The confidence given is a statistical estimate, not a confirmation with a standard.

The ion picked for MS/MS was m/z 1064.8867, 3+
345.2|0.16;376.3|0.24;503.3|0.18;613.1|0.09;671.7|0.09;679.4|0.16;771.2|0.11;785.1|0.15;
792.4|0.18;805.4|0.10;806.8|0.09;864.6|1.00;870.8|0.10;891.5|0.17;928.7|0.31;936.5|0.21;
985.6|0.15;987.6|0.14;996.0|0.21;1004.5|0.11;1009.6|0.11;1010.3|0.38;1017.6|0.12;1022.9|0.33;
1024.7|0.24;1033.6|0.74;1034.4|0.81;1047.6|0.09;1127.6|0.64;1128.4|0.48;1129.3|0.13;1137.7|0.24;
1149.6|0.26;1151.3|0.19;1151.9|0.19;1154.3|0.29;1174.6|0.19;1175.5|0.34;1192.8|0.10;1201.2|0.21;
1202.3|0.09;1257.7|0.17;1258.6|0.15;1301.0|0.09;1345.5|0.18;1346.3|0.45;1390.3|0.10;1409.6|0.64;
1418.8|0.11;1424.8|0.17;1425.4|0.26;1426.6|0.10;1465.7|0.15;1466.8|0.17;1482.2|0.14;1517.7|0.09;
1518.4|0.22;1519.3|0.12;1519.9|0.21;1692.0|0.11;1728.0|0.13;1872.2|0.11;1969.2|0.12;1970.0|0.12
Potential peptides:
* [+229.1629]-DASPANTGLAPPPTADQYPSVVLSTDK[+229.1629] + a sodium ion in place of a proton (+21.982 Da) (site open) (confidence 90%)
Protein: HECT domain E3 ubiquitin protein ligase 4 (Hectd4, E9Q2E4) | Location: 3067-3093 | Measured neutral mass: 3191.638 Da
Interpreted peaks:
345.2|0.16 = b1;376.3|0.24 = y1;503.3|0.18 = b3;613.1|0.09 = ?;671.7|0.09 = ?;679.4|0.16 = y4;771.2|0.11 = ?;785.1|0.15 = ?;
792.4|0.18 = y5;805.4|0.10 = ?;806.8|0.09 = ?;864.6|1.00 = b16^2+;870.8|0.10 = ?;891.5|0.17 = y6;928.7|0.31 = b17^2+;936.5|0.21 = y15^2+;
985.6|0.15 = ?;987.6|0.14 = ?;996.0|0.21 = ?;1004.5|0.11 = ?;1009.6|0.11 = ?;1010.3|0.38 = b18^2+;1017.6|0.12 = ?;1022.9|0.33 = ?;
1024.7|0.24 = y17-H2O^2+;1033.6|0.74 = y17^2+;1034.4|0.81 = ?;1047.6|0.09 = ?;1127.6|0.64 = b10;1128.4|0.48 = b10 M+1;1129.3|0.13 = ?;1137.7|0.24 = ?;
1149.6|0.26 = ?;1151.3|0.19 = ?;1151.9|0.19 = b21^2+;1154.3|0.29 = y20^2+;1174.6|0.19 = y9;1175.5|0.34 = ?;1192.8|0.10 = ?;1201.2|0.21 = b22^2+;
1202.3|0.09 = ?;1257.7|0.17 = b23^2+;1258.6|0.15 = ?;1301.0|0.09 = b24^2+;1345.5|0.18 = ?;1346.3|0.45 = ?;1390.3|0.10 = ?;1409.6|0.64 = b26^2+;
1418.8|0.11 = b13;1424.8|0.17 = y26^2+;1425.4|0.26 = ?;1426.6|0.10 = ?;1465.7|0.15 = y11;1466.8|0.17 = ?;1482.2|0.14 = ?;1517.7|0.09 = ?;
1518.4|0.22 = ?;1519.3|0.12 = ?;1519.9|0.21 = b14;1692.0|0.11 = ?;1728.0|0.13 = b16;1872.2|0.11 = ?;1969.2|0.12 = y16;1970.0|0.12 = y16 M+1

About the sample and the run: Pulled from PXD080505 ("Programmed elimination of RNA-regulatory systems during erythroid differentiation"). The study covers Homo sapiens and Mus musculus. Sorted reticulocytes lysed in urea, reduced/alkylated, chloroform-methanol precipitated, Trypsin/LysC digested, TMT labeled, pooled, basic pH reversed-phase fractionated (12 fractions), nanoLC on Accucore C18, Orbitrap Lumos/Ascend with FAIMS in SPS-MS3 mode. Sample details: material: sorted blood reticulocytes; method: TMT multiplexed, SPS-MS3 with FAIMS; fraction: BPRP fraction 01. Protease: trypsin. The technique used to fragment the peptides was CID. MS2 resolution: low (0.5 m/z tolerance).